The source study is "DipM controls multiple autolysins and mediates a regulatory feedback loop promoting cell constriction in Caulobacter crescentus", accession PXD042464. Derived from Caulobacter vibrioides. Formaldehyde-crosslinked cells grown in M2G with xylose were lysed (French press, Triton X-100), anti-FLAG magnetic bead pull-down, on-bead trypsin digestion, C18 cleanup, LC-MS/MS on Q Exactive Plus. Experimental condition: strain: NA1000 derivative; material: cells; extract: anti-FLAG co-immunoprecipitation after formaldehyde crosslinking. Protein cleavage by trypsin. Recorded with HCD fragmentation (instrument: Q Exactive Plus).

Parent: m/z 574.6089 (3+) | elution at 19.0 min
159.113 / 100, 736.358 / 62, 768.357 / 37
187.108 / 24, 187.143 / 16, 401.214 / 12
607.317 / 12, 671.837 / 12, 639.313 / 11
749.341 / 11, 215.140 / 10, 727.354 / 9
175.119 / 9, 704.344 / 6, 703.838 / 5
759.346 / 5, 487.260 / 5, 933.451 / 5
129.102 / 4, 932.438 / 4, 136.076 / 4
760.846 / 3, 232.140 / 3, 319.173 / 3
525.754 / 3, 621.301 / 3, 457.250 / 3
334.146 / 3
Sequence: SVEEVRSNAEEM[+15.9949]LGR
How sure: 0.90
Close rivals: none in contention
Modifications: oxidation on M12 | Calculated monoisotopic mass: 1720.8050 Da | Precursor error: -0.1 ppm | Matched intensity: 76% | Protein: Succinate--CoA ligase [ADP-forming] subunit beta (sucC, B8GYZ1) | Location: 75-89 | Protein's organism: Caulobacter vibrioides | Order taken from the database: S1-V2, V5-E10, E11-L13
Identified fragments:
159.113: a2
175.119: y1
187.108: b2
232.140: y2
457.250: internal VRSN
607.317: y11-CH4SO(2+)
621.301: y5
639.313: y11(2+)
671.837: y12-CH4SO(2+)
703.838: y12(2+)
704.344: y12(2+) iso1
736.358: y13-CH4SO(2+)
759.346: y13-H2O(2+)
768.357: y13(2+)